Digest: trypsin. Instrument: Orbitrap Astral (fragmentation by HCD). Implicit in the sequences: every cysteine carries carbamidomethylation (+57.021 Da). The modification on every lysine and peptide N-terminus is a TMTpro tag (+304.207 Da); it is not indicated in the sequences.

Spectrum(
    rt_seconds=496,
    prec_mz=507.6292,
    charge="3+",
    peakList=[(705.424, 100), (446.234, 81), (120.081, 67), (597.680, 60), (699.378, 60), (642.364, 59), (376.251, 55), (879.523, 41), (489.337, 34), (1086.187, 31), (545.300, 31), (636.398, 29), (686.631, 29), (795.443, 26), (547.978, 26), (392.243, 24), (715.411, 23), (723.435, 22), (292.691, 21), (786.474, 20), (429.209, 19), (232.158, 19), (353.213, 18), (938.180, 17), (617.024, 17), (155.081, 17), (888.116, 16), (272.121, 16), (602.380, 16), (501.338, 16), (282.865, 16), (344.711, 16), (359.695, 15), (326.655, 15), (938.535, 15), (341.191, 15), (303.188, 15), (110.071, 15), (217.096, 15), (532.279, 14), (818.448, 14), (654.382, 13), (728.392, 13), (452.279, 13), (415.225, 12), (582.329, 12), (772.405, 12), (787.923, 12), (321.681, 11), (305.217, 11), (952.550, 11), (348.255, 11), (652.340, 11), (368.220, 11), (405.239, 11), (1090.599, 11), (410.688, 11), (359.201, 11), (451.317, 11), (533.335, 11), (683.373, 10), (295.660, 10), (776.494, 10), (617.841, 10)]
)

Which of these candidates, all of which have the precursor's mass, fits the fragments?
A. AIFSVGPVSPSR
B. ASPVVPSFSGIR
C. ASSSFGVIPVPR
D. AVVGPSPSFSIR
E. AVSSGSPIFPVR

Which one? A, AIFSVGPVSPSR.

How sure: near certain
Ions assigned: 705.424 [b4-H2O]; 446.234 [y4]; 120.081 [F immonium]; 699.378 [y7]; 642.364 [y6]; 376.251 [b1]; 879.523 [b6]; 489.337 [b2]; 545.300 [y5]; 636.398 [b3]; 723.435 [b4]; 429.209 [y4-NH3]; 155.081 [internal GP]; 272.121 [internal SPS]; 341.191 [y3-H2O]; 321.681 [y6^2]; 348.255 [a1]; 359.201 [y3]